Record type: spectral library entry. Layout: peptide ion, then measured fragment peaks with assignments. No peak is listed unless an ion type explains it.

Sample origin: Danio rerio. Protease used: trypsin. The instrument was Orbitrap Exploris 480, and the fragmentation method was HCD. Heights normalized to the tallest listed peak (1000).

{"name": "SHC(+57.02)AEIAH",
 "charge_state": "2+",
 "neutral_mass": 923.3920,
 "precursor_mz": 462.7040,
 "data": [[156.077,1000,"y1"],[225.099,720,"b2"],[110.071,636,"immonium H"],[227.114,319,"y2"],[700.309,307,"y6"],[585.209,239,"b5"],[361.118,235,"internal C(+57.02)AE"],[197.104,196,"a2"],[419.186,145,"y7++"],[385.130,138,"b3"],[540.277,103,"y5"],[698.293,100,"b6"],[474.204,89,"internal C(+57.02)AEI"],[456.171,81,"b4"],[340.202,76,"y3"],[209.104,75,"y2-H2O"],[682.302,67,"y6-H2O"]]}
ID confidence: almost certain

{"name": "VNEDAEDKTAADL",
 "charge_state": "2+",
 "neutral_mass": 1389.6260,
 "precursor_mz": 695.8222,
 "data": [[214.119,1000,"b2"],[247.128,637,"y2"],[1048.485,488,"y10"],[933.453,452,"y9"],[1177.525,421,"y11"],[132.102,415,"y1"],[244.093,369,"internal NE"],[197.093,359,"b2-NH3"],[862.426,341,"y8"],[733.373,337,"y7"],[343.161,268,"b3"],[187.072,210,"internal DA"],[326.133,207,"b3-NH3"],[1291.584,206,"y12"],[186.123,203,"a2"],[441.165,194,"b4-NH3"],[618.351,185,"y6"],[1160.491,171,"y11-NH3"],[1144.507,162,"b11"],[244.130,161,"internal DK"],[1159.503,155,"y11-H2O"],[216.098,150,"internal NE-CO"],[1073.482,132,"b10"],[316.115,132,"internal EDA"],[1002.437,118,"b9"],[430.156,115,"internal NEDA"],[173.092,112,"internal TA"],[229.118,112,"y2-H2O"],[226.083,109,"internal NE-H2O"],[159.077,96,"internal DA-CO"],[844.399,91,"y8-H2O"]]}
ID confidence: almost certain